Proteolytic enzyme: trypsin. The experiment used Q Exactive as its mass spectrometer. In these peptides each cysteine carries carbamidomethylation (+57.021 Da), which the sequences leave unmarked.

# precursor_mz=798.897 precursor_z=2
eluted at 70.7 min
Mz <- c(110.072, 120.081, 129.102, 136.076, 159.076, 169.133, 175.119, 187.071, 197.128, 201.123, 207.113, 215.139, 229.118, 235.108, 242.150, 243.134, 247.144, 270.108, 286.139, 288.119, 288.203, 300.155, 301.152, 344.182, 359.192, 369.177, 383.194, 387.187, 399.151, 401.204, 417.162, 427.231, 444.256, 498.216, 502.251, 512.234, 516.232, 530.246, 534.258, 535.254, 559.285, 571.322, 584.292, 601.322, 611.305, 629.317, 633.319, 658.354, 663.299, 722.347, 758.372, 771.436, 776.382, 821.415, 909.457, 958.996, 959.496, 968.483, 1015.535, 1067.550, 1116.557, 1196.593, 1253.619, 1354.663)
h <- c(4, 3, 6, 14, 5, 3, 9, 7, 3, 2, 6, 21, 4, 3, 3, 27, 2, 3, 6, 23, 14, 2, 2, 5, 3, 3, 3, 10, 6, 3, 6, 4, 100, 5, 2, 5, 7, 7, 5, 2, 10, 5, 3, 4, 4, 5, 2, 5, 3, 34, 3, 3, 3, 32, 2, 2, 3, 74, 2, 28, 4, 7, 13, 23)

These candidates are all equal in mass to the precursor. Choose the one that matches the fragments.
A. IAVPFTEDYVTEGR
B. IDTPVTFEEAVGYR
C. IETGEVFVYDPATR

Which one? C, IETGEVFVYDPATR. The counts of b and y ions that match are 1 for A, 2 for B and 16 for C.

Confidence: very high
Matched peaks: F immonium = 120.081; Y immonium = 136.076; internal-TG = 159.076; y1 = 175.119; internal-GE = 187.071; internal-EV-CO = 201.123; a2 = 215.139; internal-EV = 229.118; b2 = 243.134; internal-VF = 247.144; internal-ETG-H2O = 270.108; internal-GEV = 286.139; internal-ETG = 288.119; b3 = 344.182; b4-H2O = 383.194; internal-TGEV = 387.187; b4 = 401.204; internal-ETGE = 417.162; y4-NH3 = 427.231; y4 = 444.256; a5 = 502.251; b5-H2O = 512.234; b5 = 530.246; y5 = 559.285; a6 = 601.322; b6-H2O = 611.305; b6 = 629.317; y6 = 722.347; b7-H2O = 758.372; b7 = 776.382; y7 = 821.415; y8 = 968.483; y9 = 1067.550; y10 = 1196.593; y11 = 1253.619; y12 = 1354.663
Probable second peptide in the scan: YADGKPVEATQIVLSHQHVDETLSPADIR (4+, m/z 798.16): b2 = 235.108; y2 = 288.203; b5 = 535.254; y5 = 571.322; y6 = 658.354; y7 = 771.436; y10 = 1116.557